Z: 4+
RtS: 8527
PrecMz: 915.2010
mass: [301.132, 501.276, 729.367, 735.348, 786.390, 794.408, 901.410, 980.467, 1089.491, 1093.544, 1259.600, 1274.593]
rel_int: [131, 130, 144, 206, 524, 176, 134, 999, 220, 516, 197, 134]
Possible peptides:
#1 YHYTGIAGQSFASYLTQGLEYTLIGEANDYIAK (prob. 60%)
#2 something unlisted (prob. 40%)
Marked peaks: 794.408 = y7; 980.467 = y9; 1093.544 = y10; 301.132 = b2; 735.348 = b6; 1274.593 = b23-NH3++

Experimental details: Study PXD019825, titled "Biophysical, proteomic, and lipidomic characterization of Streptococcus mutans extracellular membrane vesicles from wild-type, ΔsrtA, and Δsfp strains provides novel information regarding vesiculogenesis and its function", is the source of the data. This sample is of Streptococcus mutans serotype C origin. Sample conditions: material: cytoplasmic membrane; medium: Terleckyj defined medium; genotype: sfp deletion. The proteins underwent trypsin digestion. Note that the instrument was Q Exactive HF.